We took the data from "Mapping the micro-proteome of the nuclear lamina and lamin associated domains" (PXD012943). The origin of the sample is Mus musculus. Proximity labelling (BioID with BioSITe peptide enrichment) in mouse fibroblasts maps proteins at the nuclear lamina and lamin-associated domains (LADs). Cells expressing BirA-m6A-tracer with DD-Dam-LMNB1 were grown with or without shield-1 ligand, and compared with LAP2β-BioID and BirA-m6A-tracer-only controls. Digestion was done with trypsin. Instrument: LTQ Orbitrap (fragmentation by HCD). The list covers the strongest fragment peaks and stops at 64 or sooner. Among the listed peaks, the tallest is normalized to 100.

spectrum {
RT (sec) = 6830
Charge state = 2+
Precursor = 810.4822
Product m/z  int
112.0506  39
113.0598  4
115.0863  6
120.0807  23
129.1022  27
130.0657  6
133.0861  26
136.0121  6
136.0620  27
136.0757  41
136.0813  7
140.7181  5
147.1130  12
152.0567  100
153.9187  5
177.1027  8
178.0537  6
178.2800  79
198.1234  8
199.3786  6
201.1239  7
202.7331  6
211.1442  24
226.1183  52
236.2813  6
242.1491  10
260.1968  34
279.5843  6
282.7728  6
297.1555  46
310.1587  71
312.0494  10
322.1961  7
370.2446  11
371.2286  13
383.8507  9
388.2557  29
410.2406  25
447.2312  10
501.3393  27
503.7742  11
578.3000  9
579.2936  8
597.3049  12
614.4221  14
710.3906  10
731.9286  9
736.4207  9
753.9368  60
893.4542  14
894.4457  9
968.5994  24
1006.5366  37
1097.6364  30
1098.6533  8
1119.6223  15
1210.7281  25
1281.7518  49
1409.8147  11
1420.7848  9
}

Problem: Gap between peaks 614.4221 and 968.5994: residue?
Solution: A gap of 354.1773 fits lysine (K) with biotinylation, residue mass 354.1726.

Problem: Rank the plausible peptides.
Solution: {"IPQALEK[Biotin]ILQLK": "fairly confident"}

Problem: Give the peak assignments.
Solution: y11++ at 753.9368, y9 at 1281.7518, internal-PQA at 297.1555, b7 at 1006.5366, y2 at 260.1968, y7 at 1097.6364, y3 at 388.2557, y4 at 501.3393, y1-H2O at 129.1022, b4 at 410.2406, y8 at 1210.7281, y6 at 968.5994, b2 at 211.1442, b8 at 1119.6223, y5 at 614.4221, internal-PQALEK[Biotin] at 893.4542, y3-NH3 at 371.2286, y1 at 147.1130, internal-LEK[Biotin] at 597.3049, y10 at 1409.8147, y3-H2O at 370.2446, b7++ at 503.7742, internal-LEK[Biotin]I at 710.3906, internal-LEK[Biotin]-H2O at 579.2936

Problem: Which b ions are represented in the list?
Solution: b2, b4, b7 and b8.

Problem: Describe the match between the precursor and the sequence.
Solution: Error in ppm: +1.1 (calculated m/z 810.4813).